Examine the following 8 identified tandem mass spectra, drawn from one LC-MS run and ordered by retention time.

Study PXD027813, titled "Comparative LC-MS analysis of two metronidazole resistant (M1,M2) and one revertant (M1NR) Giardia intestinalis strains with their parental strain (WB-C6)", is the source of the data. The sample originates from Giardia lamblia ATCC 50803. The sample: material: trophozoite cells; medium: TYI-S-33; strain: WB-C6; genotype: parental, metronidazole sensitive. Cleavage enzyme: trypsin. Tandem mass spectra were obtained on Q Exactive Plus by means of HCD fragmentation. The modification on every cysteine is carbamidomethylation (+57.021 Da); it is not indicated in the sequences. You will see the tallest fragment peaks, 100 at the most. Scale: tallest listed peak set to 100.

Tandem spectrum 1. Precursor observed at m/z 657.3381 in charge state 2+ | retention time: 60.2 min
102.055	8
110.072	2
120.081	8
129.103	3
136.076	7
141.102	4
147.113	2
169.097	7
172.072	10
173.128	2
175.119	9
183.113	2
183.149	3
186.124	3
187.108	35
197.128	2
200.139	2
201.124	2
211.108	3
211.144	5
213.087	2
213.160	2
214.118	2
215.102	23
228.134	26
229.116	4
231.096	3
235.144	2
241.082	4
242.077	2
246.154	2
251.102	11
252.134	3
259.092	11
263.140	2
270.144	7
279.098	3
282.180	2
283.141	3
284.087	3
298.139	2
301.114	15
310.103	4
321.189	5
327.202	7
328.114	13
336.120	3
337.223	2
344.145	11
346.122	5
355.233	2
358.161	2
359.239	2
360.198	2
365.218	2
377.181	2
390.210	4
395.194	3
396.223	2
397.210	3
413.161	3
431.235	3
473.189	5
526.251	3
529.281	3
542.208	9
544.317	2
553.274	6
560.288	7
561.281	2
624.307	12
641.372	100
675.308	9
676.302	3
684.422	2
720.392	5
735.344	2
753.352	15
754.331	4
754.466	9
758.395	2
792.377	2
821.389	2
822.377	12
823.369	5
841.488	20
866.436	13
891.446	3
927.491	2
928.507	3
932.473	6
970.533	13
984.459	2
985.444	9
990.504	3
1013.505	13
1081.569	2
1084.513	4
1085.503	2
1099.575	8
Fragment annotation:
| m/z | ion |
|---|---|
| 175.119 | y1 |
| 246.154 | y2 |
| 359.239 | y3 |
| 544.317 | y5 |
| 641.372 | y6 |
| 321.189 | y6 2+ |
| 841.488 | y8 |
| 970.533 | y9 |
| 1099.575 | y10 |
| 215.102 | b2 |
| 344.145 | b3 |
| 473.189 | b4 |
| 1081.569 | y10-H2O |
| 542.208 | b5-H2O |
| 187.108 | a2 |
| 282.180 | internal-IPA |
| 283.141 | internal-PAN |
| 328.114 | internal-EES-H2O |
| 346.122 | internal-EES |
| 358.161 | internal-VEE |
| 396.223 | internal-IPAN |
| 102.055 | E immonium |
Top hit: DVEESIPANLAR
P(correct): 99%
Also possible: none
Precursor mass error: -0.5 ppm
Protein match: Tubulin-specific chaperone A (GL50803_001649, A8BUC8)
Residues: 58-69
Looks chimeric with: NGEFLEAYSGAR (2+), giving b2 172.072, b3 301.114, y4 390.210, y5 553.274, y6 624.307, y7 753.352, y8 866.436, y9 1013.505

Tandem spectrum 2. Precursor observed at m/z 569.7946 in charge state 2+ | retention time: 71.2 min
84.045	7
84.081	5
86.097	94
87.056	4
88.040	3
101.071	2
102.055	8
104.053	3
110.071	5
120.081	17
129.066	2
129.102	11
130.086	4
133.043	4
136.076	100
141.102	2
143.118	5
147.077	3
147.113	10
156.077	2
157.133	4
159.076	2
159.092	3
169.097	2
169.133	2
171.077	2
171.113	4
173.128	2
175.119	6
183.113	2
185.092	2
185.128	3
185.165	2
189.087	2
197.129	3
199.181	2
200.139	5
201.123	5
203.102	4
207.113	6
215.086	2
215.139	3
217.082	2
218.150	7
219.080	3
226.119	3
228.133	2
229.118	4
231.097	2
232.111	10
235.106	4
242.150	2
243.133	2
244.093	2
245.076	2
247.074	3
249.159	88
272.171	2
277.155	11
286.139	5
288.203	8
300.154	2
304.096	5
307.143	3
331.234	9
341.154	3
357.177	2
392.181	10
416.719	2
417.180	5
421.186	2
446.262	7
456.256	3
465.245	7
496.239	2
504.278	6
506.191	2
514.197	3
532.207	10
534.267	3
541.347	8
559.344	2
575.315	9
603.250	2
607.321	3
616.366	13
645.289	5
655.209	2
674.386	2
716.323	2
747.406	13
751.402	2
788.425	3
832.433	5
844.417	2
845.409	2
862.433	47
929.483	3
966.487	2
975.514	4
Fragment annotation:
| m/z | ion |
|---|---|
| 147.113 | y1 |
| 218.150 | y2 |
| 331.234 | y3 |
| 446.262 | y4 |
| 559.344 | y5 |
| 616.366 | y6 |
| 747.406 | y7 |
| 862.433 | y8 |
| 975.514 | y9 |
| 277.155 | b2 |
| 392.181 | b3 |
| 129.102 | y1-H2O |
| 130.086 | y1-NH3 |
| 200.139 | y2-H2O |
| 201.123 | y2-NH3 |
| 844.417 | y8-H2O |
| 845.409 | y8-NH3 |
| 249.159 | a2 |
| 143.118 | internal-GL-CO |
| 157.133 | internal-IA-CO |
| 171.113 | internal-GL |
| 185.128 | internal-IA |
| 219.080 | internal-DM-CO |
| 229.118 | internal-ID |
| 247.074 | internal-DM |
| 286.139 | internal-GLD |
| 300.154 | internal-DIA |
| 304.096 | internal-DMG |
| 417.180 | internal-IDMG |
| 84.081 | K-NH3 immonium |
| 86.097 | L/I immonium |
| 88.040 | D immonium |
| 104.053 | M immonium |
| 136.076 | Y immonium |
Top hit: YIDMGLDIAK
P(correct): 99%
Also possible: none
Precursor mass error: +0.6 ppm
Protein match: peptidylprolyl isomerase (GL50803_003643, A8BAF3)
Residues: 287-296

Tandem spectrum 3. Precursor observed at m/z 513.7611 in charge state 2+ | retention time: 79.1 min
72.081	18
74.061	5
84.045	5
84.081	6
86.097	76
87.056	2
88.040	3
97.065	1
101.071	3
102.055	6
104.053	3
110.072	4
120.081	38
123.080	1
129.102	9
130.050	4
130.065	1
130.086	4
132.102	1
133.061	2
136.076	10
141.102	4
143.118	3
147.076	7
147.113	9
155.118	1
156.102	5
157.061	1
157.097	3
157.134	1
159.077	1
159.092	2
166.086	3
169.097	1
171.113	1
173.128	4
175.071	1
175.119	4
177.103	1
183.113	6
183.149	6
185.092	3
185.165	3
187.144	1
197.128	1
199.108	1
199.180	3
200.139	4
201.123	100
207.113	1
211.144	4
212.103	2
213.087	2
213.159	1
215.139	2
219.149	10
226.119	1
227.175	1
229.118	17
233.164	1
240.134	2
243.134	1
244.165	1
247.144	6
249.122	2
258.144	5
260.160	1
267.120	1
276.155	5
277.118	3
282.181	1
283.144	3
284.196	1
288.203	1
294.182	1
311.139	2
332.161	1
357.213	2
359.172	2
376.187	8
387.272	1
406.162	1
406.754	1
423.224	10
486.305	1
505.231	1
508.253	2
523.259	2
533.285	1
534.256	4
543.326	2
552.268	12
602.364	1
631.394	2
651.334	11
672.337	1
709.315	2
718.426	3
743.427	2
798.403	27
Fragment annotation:
| m/z | ion |
|---|---|
| 147.113 | y1 |
| 276.155 | y2 |
| 423.224 | y3 |
| 552.268 | y4 |
| 651.334 | y5 |
| 798.403 | y6 |
| 229.118 | b2 |
| 376.187 | b3 |
| 129.102 | y1-H2O |
| 130.086 | y1-NH3 |
| 258.144 | y2-H2O |
| 534.256 | y4-H2O |
| 88.040 | a1 |
| 201.123 | a2 |
| 219.149 | internal-FV-CO |
| 247.144 | internal-FV |
| 249.122 | internal-EF-CO |
| 277.118 | internal-EF |
| 406.162 | internal-EFE |
| 505.231 | internal-VEFE |
| 72.081 | V immonium |
| 84.045 | E-H2O immonium |
| 84.081 | K-NH3 immonium |
| 86.097 | L/I immonium |
| 102.055 | E immonium |
| 120.081 | F immonium |
Top hit: DIFVEFEK
P(correct): 99%
Also possible: none
Precursor mass error: +0.7 ppm
Protein match: Preimplantation protein 3 (GL50803_003417, A8BJN2)
Residues: 190-197

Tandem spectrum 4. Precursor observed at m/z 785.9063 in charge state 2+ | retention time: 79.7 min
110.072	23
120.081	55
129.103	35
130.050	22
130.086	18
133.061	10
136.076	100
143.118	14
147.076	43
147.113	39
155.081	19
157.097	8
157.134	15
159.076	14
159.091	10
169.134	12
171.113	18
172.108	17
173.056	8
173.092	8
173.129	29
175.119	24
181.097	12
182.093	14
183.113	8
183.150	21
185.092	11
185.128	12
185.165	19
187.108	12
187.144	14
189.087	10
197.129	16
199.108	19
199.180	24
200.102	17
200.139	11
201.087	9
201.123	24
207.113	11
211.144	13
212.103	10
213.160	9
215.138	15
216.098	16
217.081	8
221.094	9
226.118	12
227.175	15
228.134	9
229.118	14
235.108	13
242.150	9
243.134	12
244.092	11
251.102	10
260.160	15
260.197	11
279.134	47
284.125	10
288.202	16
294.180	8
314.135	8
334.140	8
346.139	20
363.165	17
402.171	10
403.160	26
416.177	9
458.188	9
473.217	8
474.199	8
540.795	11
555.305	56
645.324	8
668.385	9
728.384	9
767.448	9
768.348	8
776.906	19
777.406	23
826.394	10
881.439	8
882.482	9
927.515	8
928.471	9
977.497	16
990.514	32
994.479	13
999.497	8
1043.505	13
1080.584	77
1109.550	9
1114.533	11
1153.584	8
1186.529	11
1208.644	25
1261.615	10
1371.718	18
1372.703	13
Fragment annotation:
| m/z | ion |
|---|---|
| 175.119 | y1 |
| 555.305 | y4 |
| 668.385 | y5 |
| 767.448 | y6 |
| 882.482 | y7 |
| 1080.584 | y9 |
| 540.795 | y9 2+ |
| 1208.644 | y11 |
| 1371.718 | y12 |
| 200.102 | b2 |
| 363.165 | b3 |
| 182.093 | b2-H2O |
| 346.139 | b3-NH3 |
| 402.171 | b4-H2O |
| 403.160 | b4-NH3 |
| 473.217 | b5-H2O |
| 474.199 | b5-NH3 |
| 172.108 | a2 |
| 776.906 | precursor-H2O 2+ |
| 226.118 | internal-GAP |
| 314.135 | internal-PTD |
| 136.076 | Y immonium |
| 159.091 | W immonium |
| 777.406 | precursor-H2O 2+ 13C |
Top hit: QAYGAPTDVLPPWR
P(correct): 99%
Also possible: none
Precursor mass error: +2.6 ppm
Protein match: Coiled-coil protein (GL50803_00113677, A0A644F1V6)
Residues: 335-348

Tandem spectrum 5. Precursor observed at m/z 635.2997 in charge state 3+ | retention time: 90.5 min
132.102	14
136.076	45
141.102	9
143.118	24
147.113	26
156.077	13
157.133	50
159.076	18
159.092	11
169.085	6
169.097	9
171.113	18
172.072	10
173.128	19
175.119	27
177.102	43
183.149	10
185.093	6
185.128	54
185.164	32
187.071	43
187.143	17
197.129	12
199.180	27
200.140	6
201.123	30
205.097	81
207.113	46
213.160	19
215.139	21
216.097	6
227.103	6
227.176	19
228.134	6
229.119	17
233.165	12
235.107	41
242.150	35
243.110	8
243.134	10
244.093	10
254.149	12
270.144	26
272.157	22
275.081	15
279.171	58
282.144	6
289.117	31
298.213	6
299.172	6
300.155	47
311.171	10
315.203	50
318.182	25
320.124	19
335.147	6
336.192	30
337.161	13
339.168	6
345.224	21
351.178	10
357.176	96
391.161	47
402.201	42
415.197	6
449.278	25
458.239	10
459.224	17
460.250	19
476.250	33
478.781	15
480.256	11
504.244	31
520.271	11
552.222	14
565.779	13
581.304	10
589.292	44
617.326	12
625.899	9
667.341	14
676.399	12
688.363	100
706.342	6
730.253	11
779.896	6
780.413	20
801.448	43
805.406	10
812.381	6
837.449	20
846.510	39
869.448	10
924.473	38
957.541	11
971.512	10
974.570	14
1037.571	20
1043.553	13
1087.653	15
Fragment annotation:
| m/z | ion |
|---|---|
| 175.119 | y1 |
| 345.224 | y3 |
| 460.250 | y4 |
| 589.292 | y5 |
| 688.363 | y6 |
| 801.448 | y7 |
| 1043.553 | y10 |
| 275.081 | b2 |
| 730.253 | b7-H2O |
Top hit: NCDEAGTIGNAIVEDLGR
P(correct): 90%
Also possible: none
Precursor mass error: +1.6 ppm
Protein match: Qb-SNARE 4 (GL50803_005785, A8B2J8)
Residues: 131-148

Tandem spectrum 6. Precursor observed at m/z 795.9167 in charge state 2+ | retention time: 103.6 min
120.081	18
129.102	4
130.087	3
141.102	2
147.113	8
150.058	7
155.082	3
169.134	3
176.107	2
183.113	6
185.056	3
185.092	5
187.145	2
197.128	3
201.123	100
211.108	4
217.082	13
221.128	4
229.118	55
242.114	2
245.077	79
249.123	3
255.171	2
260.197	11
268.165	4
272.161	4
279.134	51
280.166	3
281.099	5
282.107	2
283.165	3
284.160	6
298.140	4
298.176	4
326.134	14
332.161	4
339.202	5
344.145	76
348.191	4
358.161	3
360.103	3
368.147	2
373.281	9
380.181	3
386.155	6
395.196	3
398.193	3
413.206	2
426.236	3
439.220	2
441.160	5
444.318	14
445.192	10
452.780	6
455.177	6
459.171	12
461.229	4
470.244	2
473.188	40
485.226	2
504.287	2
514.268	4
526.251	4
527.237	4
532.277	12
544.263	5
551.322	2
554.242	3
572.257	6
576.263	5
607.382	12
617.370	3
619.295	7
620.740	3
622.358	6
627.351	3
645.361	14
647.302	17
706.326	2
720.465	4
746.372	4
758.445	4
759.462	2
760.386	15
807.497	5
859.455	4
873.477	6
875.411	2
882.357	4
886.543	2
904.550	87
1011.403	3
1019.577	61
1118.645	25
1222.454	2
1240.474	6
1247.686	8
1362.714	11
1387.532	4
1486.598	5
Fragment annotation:
| m/z | ion |
|---|---|
| 147.113 | y1 |
| 260.197 | y2 |
| 373.281 | y3 |
| 444.318 | y4 |
| 607.382 | y5 |
| 720.465 | y6 |
| 807.497 | y7 |
| 904.550 | y8 |
| 452.780 | y8 2+ |
| 1019.577 | y9 |
| 1118.645 | y10 |
| 1247.686 | y11 |
| 1362.714 | y12 |
| 229.118 | b2 |
| 344.145 | b3 |
| 473.188 | b4 |
| 572.257 | b5 |
| 129.102 | y1-H2O |
| 130.087 | y1-NH3 |
| 886.543 | y8-H2O |
| 211.108 | b2-H2O |
| 326.134 | b3-H2O |
| 455.177 | b4-H2O |
| 554.242 | b5-H2O |
| 201.123 | a2 |
| 445.192 | a4 |
| 544.263 | a5 |
| 185.092 | internal-PS |
| 217.082 | internal-DE-CO |
| 245.077 | internal-DE |
| 280.166 | internal-PSL-H2O |
| 298.176 | internal-PSL |
| 348.191 | internal-LYA |
| 358.161 | internal-LDE |
| 413.206 | internal-DPSL |
| 459.171 | internal-DEVD |
| 532.277 | internal-PSLYA |
| 645.361 | internal-PSLYAI |
Top hit: DLDEVDPSLYAILK
P(correct): 99%
Also possible: none
Precursor mass error: -0.0 ppm
Protein match: Uncharacterized protein (GL50803_0017249, A8BAF5)
Residues: 1551-1564

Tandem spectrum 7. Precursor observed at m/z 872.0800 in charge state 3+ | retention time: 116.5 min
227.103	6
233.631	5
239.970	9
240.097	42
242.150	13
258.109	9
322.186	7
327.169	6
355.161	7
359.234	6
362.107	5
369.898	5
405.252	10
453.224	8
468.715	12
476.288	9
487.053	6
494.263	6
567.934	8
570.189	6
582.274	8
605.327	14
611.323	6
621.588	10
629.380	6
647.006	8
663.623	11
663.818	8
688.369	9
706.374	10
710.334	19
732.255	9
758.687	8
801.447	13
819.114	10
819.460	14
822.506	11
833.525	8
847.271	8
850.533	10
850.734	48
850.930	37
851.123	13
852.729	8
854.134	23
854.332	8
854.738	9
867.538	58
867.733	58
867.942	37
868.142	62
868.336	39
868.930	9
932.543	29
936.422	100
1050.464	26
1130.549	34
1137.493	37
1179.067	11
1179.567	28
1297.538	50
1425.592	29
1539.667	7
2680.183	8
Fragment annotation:
| m/z | ion |
|---|---|
| 322.186 | y2 |
| 453.224 | y3 |
| 582.274 | y4 |
| 710.334 | y5 |
| 936.422 | y7 |
| 468.715 | y7 2+ |
| 1050.464 | y8 |
| 1137.493 | y9 |
| 1297.538 | y10 |
| 1425.592 | y11 |
| 1130.549 | y19 2+ |
| 1179.067 | y20 2+ |
| 258.109 | b2 |
| 355.161 | b3 |
| 240.097 | b2-H2O |
| 327.169 | a3 |
| 405.252 | internal-PPPL |
| 476.288 | internal-PPPLA |
| 605.327 | internal-PPPLAE |
| 1179.567 | y20 2+ 13C |
Top hit: (ac)-TNPPPLAETILQCSNPEQEMFR
P(correct): 99%
Also possible: none
Precursor mass error: -0.8 ppm
Protein match: PPi-type phosphoenolpyruvate carboxykinase lobe 2 domain-containing protein (GL50803_00101278, A8BEQ2)
Residues: 2-23

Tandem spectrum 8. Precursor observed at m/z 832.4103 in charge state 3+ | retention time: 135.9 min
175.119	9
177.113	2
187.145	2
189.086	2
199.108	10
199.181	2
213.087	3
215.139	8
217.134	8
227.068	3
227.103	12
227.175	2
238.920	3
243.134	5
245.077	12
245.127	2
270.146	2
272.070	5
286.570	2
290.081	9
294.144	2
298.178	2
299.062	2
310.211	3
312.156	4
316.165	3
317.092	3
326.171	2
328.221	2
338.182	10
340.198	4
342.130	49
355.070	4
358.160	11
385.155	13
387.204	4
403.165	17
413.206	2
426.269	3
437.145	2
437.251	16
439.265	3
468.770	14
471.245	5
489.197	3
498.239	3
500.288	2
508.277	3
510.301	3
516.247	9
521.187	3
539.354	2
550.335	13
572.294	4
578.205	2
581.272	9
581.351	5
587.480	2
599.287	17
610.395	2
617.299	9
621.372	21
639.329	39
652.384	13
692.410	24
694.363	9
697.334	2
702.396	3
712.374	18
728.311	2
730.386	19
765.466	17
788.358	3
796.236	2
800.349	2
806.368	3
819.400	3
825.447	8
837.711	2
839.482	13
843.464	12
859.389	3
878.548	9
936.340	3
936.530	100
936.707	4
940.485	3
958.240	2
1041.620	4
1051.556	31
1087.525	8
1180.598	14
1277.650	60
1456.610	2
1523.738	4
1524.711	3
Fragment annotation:
| m/z | ion |
|---|---|
| 175.119 | y1 |
| 338.182 | y2 |
| 437.251 | y3 |
| 550.335 | y4 |
| 621.372 | y5 |
| 692.410 | y6 |
| 839.482 | y7 |
| 936.530 | y8 |
| 468.770 | y8 2+ |
| 1051.556 | y9 |
| 1180.598 | y10 |
| 1277.650 | y11 |
| 639.329 | y11 2+ |
| 290.081 | b2 |
| 403.165 | b3 |
| 516.247 | b4 |
| 617.299 | b5 |
| 730.386 | b6 |
| 843.464 | b7 |
| 1087.525 | b9 |
| 272.070 | b2-H2O |
| 385.155 | b3-H2O |
| 498.239 | b4-H2O |
| 599.287 | b5-H2O |
| 712.374 | b6-H2O |
| 825.447 | b7-H2O |
| 187.145 | internal-LT-CO |
| 199.108 | internal-PE-CO |
| 199.181 | internal-LL-CO |
| 213.087 | internal-DP |
| 215.139 | internal-LT |
| 217.134 | internal-PF-CO |
| 227.068 | internal-ED-H2O |
| 227.103 | internal-PE |
| 227.175 | internal-LL |
| 243.134 | internal-LE |
| 245.077 | internal-ED |
| 245.127 | internal-PF |
| 310.211 | internal-LLT-H2O |
| 316.165 | internal-PFA |
| 328.221 | internal-LLT |
| 342.130 | internal-PED |
| 358.160 | internal-LED |
| 387.204 | internal-CLL |
| 471.245 | internal-LLED |
| 489.197 | internal-EDPF |
| 500.288 | internal-PFAAI |
Top hit: ECLLTLLEDMPEDPFAAIVYR
P(correct): 99%
Also possible: none
Precursor mass error: -1.3 ppm
Protein match: Transcription factor, CAP family protein (GL50803_005768, A8B391)
Residues: 59-79